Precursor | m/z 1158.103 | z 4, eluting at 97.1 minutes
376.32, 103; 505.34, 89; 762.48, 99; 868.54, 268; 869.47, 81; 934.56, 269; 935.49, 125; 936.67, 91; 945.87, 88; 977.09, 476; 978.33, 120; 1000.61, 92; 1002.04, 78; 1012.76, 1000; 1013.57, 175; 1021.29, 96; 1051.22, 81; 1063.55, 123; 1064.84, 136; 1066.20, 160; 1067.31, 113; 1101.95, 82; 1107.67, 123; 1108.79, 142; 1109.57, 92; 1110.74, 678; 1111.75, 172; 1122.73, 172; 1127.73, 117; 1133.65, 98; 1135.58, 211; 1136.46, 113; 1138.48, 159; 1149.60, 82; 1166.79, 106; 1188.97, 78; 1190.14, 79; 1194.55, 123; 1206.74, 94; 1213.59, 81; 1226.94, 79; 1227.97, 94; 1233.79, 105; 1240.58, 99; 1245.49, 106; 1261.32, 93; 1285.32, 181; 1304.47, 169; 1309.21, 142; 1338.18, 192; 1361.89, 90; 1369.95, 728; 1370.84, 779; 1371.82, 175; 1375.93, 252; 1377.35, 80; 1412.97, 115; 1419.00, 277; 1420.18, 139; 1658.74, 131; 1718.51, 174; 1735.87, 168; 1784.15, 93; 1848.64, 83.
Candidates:
* [+229.1629]-K[+229.1629]SITNSTLTSTGSSEAPVSFDGLPLEEEVMEGDGSLEK[+229.1629] [0.90]
Mods: a TMT 6/10/11-plex tag on the N-terminus, a TMT 6/10/11-plex tag on K1 and a TMT 6/10/11-plex tag on K38 | Elemental formula: C190[13C]12H329N44[15N]3O73S | Intensity explained: 43% | Bond coverage: 13 of 37 | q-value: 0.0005 | Protein match: Protein Aster-B (Gramd1b, Q80TI0) | Protein positions: 280-317 | Precursor neutral mass: 4628.383 Da
Peak identities: 376.32 = y1, 505.34 = y2, 762.48 = y5, 934.56 = y7, 1063.55 = y8, 1194.55 = y9, 945.87 = y15++, 977.09 = b15++, 1012.76 = b16++, 1110.74 = b18++, 1227.97 = b20++, 1285.32 = b21++, 1369.95 = b23++, 1419.00 = b24++, 1718.51 = b29++, 1784.15 = b30++, 1848.64 = b31++, 935.49 = y7 isotope

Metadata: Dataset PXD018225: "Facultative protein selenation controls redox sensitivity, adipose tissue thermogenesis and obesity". Sample origin: Mus musculus. The digestion used trypsin. The spectra come from LTQ Orbitrap Velos, and fragmentation was by CID. Expect fragment mass errors of up to 0.5 m/z.